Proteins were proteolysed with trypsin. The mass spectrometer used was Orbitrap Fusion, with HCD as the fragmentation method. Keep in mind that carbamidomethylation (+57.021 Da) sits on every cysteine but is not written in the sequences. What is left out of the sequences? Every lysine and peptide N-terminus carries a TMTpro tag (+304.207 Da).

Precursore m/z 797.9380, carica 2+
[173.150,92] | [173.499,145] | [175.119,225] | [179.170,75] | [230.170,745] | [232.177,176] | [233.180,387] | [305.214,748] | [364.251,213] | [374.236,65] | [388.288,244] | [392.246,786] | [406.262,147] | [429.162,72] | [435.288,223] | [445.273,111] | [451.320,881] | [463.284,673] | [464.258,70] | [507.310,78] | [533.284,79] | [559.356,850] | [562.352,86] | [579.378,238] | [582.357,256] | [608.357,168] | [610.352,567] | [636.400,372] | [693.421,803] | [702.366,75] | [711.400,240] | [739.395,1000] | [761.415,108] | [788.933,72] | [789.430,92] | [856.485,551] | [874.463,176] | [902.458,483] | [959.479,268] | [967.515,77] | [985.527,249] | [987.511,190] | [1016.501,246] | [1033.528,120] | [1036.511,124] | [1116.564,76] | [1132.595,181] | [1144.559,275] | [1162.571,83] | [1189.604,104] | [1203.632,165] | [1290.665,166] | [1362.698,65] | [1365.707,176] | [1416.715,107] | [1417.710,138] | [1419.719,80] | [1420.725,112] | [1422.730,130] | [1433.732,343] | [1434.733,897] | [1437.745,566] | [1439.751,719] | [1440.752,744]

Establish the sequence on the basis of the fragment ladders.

Neutral mass 1593.861 Da (precursor m/z 797.9380, 2+).

We read the y series from the C-terminus, starting from water plus a proton (19.018):
y1 451.320: +432.302 = K(+304.21)
y2 579.378: +128.058 = Q
y3 636.400: +57.022 = G
y4 693.421: +57.021 = G
y5 856.485: +163.064 = Y
y6 985.527: +129.042 = E
y7 1132.595: +147.068 = F
y8 1203.632: +71.037 = A
What remains between the final y ion and the whole peptide (MH+)? 391.24 = S with the terminal +304.21

The b ladder begins at 1.007 (a proton) and is read from the N-terminus:
b1 392.246: +391.239 = S with the terminal +304.21
b2 463.284: +71.038 = A
b3 610.352: +147.068 = F
b4 739.395: +129.043 = E
b5 902.458: +163.063 = Y
b6 959.479: +57.021 = G
b7 1016.501: +57.022 = G
b8 1144.559: +128.058 = Q
Last b ion to whole peptide (MH+, less water): 432.30 = K(+304.21)

matched_peptide = SAFEYGGQK; calculated_mass = 1593.865 Da.

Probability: 99%
Assigned peaks: y1 (451.320) | y2 (579.378) | y3 (636.400) | y4 (693.421) | y5 (856.485) | y6 (985.527) | y7 (1132.595) | y8 (1203.632) | b1 (392.246) | b2 (463.284) | b3 (610.352) | b4 (739.395) | b5 (902.458) | b6 (959.479) | b7 (1016.501) | b8 (1144.559) | y2-NH3 (562.352) | y6-H2O (967.515) | b2-H2O (445.273) | a1 (364.251) | a2 (435.288) | a3 (582.357) | a4 (711.400) | a5 (874.463) | a8 (1116.564) | prec-H2O++ (788.933) | prec-NH3++ (789.430) | tag ion (305.214)